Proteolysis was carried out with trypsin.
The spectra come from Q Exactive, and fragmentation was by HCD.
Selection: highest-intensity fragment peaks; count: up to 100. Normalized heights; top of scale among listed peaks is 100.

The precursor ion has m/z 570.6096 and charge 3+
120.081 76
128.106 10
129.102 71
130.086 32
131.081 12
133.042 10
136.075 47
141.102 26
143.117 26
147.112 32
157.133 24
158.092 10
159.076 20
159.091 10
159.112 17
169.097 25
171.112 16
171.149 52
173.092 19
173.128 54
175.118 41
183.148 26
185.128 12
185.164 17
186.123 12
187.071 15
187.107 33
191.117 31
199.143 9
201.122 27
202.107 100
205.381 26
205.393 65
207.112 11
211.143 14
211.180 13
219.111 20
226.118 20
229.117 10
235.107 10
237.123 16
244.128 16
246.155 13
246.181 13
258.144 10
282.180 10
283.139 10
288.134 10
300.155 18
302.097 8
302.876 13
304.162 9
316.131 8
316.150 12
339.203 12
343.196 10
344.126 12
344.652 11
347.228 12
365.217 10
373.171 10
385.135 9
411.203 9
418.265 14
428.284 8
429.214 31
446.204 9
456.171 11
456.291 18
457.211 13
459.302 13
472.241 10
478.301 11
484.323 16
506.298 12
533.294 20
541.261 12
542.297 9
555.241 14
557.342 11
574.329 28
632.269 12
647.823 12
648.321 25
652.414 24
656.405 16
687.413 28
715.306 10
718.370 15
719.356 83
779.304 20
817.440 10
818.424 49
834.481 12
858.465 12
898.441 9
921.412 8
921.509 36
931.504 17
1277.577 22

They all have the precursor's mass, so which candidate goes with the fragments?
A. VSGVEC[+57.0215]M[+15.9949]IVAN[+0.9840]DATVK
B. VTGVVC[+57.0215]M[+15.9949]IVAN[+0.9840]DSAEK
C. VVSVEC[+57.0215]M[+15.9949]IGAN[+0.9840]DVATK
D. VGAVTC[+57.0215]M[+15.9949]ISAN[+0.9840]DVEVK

A fits best.

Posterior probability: 99%
Peaks accounted for: 129.102: y1-H2O; 130.086: y1-NH3; 133.042: imm. C(cam); 147.112: y1; 159.112: a2; 169.097: b2-H2O; 187.107: b2; 201.122: y4-NH3^2+; 226.118: b3-H2O; 244.128: b3; 246.181: y2; 258.144: y5-H2O^2+; 302.097: int(AN[+0.9840]D); 316.150: y6-NH3^2+; 343.196: b4; 347.228: y3; 373.171: int(SGVE); 418.265: y4; 472.241: b5; 533.294: y5; 632.269: b6; 648.321: y6; 715.306: b7-CH4SO; 719.356: y7; 779.304: b7; 818.424: y8; 931.504: y9